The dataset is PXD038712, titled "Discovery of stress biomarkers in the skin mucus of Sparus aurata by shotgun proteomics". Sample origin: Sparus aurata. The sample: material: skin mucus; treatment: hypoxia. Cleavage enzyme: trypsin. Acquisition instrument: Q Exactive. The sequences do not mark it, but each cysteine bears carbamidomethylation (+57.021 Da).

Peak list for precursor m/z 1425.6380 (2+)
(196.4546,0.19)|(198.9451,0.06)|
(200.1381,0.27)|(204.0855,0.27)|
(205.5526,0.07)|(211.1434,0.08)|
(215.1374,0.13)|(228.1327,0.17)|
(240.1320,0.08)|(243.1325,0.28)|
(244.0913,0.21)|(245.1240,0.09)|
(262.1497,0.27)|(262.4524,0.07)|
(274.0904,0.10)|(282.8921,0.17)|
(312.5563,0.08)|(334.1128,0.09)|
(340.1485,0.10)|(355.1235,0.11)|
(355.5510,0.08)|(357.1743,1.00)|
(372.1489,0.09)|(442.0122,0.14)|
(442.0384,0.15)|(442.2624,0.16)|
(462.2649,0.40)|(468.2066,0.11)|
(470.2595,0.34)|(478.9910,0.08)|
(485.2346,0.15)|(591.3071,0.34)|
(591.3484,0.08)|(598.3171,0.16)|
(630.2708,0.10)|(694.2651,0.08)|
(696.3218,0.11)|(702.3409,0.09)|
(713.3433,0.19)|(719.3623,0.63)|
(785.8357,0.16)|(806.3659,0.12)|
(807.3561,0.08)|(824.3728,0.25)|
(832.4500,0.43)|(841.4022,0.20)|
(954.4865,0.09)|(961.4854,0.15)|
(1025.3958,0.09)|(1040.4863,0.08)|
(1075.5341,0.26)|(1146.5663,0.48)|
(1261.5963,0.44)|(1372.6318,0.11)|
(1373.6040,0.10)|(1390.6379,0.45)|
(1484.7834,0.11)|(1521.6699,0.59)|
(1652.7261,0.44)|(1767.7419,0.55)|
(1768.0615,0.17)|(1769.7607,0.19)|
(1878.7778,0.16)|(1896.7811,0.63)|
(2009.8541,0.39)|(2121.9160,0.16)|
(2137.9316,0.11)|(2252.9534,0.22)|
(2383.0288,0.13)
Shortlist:
- IENIQDQLEDMMEDANEIQESLSR (prob. 99%)
Molecular formula: C115H188N32O48S2
Monoisotopic mass: 2849.2695 Da
Mass error: -2.8 ppm
Share of listed intensity explained: 76%
Bond coverage: 20 of 23
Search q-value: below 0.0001
Source protein: Charged multivesicular body protein 5 (CHMP5, A0A671TTD7)
Protein's organism: Sparus aurata
Measured neutral mass: 2849.261 Da
Identified fragments: 262.1497 [y2] | 462.2649 [y4] | 591.3071 [y5] | 719.3623 [y6] | 832.4500 [y7] | 961.4854 [y8] | 1075.5341 [y9] | 1146.5663 [y10] | 1261.5963 [y11] | 1390.6379 [y12] | 1521.6699 [y13] | 1652.7261 [y14] | 1767.7419 [y15] | 1896.7811 [y16] | 2009.8541 [y17] | 2137.9316 [y18] | 2252.9534 [y19] | 243.1325 [b2] | 357.1743 [b3] | 470.2595 [b4] | 598.3171 [b5] | 713.3433 [b6] | 841.4022 [b7] | 954.4865 [b8] | 245.1240 [y2-NH3] | 702.3409 [y6-NH3] | 1372.6318 [y12-H2O] | 1373.6040 [y12-NH3] | 1878.7778 [y16-H2O] | 340.1485 [b3-NH3] | 696.3218 [b6-NH3] | 824.3728 [b7-NH3] | 215.1374 [a2] | 442.2624 [a4] | 200.1381 [internal-NI-CO] | 228.1327 [internal-NI] | 244.0913 [internal-EN] | 372.1489 [internal-QDQ] | 485.2346 [internal-ENIQ]